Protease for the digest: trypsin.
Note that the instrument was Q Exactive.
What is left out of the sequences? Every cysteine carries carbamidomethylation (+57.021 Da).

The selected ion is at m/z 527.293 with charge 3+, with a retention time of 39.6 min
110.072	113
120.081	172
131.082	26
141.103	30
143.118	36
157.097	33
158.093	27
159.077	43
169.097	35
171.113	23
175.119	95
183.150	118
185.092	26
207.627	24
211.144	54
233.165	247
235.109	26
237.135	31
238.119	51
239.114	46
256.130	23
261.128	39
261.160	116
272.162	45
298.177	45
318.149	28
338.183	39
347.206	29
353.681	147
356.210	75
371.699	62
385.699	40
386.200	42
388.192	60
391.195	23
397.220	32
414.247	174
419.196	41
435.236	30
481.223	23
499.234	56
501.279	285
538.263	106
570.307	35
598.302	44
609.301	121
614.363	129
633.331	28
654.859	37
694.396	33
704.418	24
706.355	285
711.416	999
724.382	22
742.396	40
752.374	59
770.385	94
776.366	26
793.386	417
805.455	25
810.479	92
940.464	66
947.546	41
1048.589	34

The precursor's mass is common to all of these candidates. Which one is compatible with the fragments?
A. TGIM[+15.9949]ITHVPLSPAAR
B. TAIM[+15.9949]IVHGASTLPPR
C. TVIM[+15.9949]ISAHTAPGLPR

A fits best. Matched b and y ion counts: 18 for A, 2 for B and 6 for C.

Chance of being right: 0.99
Explained peaks: {"110.072": "immonium H", "131.082": "a2+", "141.103": "internal-PA-CO", "143.118": "internal-GI-CO", "157.097": "internal-SP-CO", "158.093": "y1-NH3+", "159.077": "b2+", "169.097": "internal-PA", "171.113": "internal-GI", "175.119": "y1+", "183.150": "internal-PL-CO", "185.092": "internal-SP", "207.627": "y4++", "211.144": "internal-PL", "237.135": "internal-HV", "238.119": "internal-SPA-H2O", "239.114": "internal-TH", "256.130": "internal-SPA", "261.128": "internal-IM[+15.9949]", "272.162": "b3+", "298.177": "internal-PLS", "318.149": "internal-GIM[+15.9949]", "338.183": "internal-THV", "347.206": "y7-H2O++", "356.210": "y7++", "385.699": "b7++", "397.220": "y4-NH3+", "414.247": "y4+", "419.196": "b4+", "435.236": "b8++", "499.234": "internal-M[+15.9949]ITH", "501.279": "y5+", "614.363": "y6+", "633.331": "b6+", "654.859": "y12++", "694.396": "y7-NH3+", "711.416": "y7+", "742.396": "a7+", "752.374": "b7-H2O+", "770.385": "b7+", "805.455": "b8-CH4SO+", "810.479": "y8+", "947.546": "y9+", "1048.589": "y10+"}